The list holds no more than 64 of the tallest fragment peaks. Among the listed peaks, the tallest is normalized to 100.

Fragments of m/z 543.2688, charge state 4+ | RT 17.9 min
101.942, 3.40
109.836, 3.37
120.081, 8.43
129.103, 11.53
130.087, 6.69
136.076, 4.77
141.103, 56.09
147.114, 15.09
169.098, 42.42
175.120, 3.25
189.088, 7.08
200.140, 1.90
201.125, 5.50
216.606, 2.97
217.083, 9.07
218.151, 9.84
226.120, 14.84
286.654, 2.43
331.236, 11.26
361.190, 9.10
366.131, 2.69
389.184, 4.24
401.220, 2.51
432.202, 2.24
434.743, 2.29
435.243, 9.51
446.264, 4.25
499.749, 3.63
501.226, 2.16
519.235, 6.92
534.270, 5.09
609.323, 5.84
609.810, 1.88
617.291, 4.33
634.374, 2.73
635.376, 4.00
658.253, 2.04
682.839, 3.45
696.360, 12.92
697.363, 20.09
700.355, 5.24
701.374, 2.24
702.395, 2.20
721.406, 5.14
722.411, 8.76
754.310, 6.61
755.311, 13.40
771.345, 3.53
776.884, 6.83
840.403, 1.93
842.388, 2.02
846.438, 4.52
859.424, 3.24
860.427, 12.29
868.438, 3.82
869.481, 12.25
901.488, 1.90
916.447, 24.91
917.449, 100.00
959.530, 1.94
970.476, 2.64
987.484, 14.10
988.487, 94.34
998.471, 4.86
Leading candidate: RQM[Oxidation]SVSTFEEITKSEPER [strong]
Matched intensity: 8%
Cleavages seen: 9 of 17
Protein: Large ribosomal subunit protein uL2 (rplB, A0A8S0WLR4)
Location: 14-31
Neutral mass: 2169.046 Da
Residues whose order the peaks leave open: R1-M3, S6-T7, F8-E10, T12-K13, S14-E15, P16-E17
Marked peaks: immonium F (120.081), b4 (519.235), y13^2 (776.884), b17^2 (998.471), y7 (846.438), y5 (617.291), y11^2 (682.839), y1 (175.120), b3^2 (216.606), y3 (401.220), b3 (432.202), b4-H2O (501.226), y8 (959.530)

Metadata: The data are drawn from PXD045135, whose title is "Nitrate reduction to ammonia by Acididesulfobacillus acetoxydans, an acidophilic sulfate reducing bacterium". The sample comes from Acididesulfobacillus acetoxydans. Sample details: strain: DSM 29876; material: cells; medium: anoxic basal medium with glycerol and yeast extract; time: mid-exponential phase; treatment: sulfate as electron acceptor (20 mM sulfate). Digestion was done with trypsin. Instrument: Orbitrap Exploris 480, HCD.